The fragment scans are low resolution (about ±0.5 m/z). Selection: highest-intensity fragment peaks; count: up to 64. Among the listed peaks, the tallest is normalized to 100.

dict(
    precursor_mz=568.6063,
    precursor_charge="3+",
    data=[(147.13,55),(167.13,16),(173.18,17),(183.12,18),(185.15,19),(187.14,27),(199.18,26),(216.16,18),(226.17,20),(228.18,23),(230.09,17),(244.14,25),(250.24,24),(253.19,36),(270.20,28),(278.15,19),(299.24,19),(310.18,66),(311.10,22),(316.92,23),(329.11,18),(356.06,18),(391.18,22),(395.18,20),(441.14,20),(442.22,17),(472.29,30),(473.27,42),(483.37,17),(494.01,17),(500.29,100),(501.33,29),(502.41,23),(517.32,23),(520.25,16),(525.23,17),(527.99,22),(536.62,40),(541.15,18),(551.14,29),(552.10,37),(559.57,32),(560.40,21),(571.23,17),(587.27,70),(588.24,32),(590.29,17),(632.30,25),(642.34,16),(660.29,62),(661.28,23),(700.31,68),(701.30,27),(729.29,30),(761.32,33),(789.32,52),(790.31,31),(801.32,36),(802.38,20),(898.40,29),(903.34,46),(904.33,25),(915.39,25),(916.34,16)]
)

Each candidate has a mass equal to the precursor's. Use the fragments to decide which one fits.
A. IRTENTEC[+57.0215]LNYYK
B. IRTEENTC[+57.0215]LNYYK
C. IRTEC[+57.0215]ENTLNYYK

(C)

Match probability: 0.99
Fragment annotation: y1 at 147.13; y2 at 310.18; y3 at 473.27; y4 at 587.27; y5 at 700.31; y6 at 801.32; y7 at 915.39; b2 at 270.20; b4 at 500.29; b5 at 660.29; b6 at 789.32; b6 2+ at 395.18; b7 at 903.34; b9 2+ at 559.57; y7-NH3 at 898.40; b2-NH3 at 253.19; b5-H2O at 642.34; a4 at 472.29; a5 at 632.30; b4 isotope at 501.33; y4 isotope at 588.24; b5 isotope at 661.28; y5 isotope at 701.30; b6 isotope at 790.31; y6 isotope at 802.38; b7 isotope at 904.33; y7 isotope at 916.34